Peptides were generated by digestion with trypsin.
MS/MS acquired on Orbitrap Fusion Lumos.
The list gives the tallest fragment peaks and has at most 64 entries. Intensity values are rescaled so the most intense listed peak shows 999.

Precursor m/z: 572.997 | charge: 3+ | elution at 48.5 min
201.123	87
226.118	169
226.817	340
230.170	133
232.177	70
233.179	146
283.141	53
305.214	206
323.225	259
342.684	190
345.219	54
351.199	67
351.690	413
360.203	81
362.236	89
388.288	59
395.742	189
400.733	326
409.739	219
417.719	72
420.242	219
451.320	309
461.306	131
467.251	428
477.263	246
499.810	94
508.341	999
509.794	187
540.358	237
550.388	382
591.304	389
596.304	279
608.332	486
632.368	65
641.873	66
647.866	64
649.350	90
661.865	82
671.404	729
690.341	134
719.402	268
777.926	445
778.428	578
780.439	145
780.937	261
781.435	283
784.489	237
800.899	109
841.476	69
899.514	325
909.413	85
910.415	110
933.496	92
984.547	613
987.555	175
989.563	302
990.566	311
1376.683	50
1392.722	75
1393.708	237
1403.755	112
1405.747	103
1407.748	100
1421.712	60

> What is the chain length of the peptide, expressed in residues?
Number of residues: 10.

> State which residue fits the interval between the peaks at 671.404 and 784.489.
The gap amounts to 113.085; the matching residue is leucine or isoleucine (L/I) at residue mass 113.084.

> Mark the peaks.
y1 +K[TMTpro] at 451.32, y2 +G at 508.34, y3 +Y at 671.40, y4 +L at 784.49, y5 +D at 899.51, b4 at 719.40, b4^2 at 360.20, b5^2 +V at 409.74, b6 +D at 933.50, b6^2 at 467.25, b4-H2O^2 at 351.20, b4-NH3^2 at 351.69, b5-H2O^2 at 400.73, tag ion at 305.21

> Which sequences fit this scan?
1) DGNK[TMTpro]VDLYGK[TMTpro] - near certain

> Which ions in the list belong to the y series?
y1, y2, y3, y4 and y5.

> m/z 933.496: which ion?
m/z 933.496 corresponds to b6, i.e. the first 6 residues (DGNKVD), charge 1+.

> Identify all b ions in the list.
b4, b5 and b6.

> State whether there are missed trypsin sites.
1, C-terminal to K4.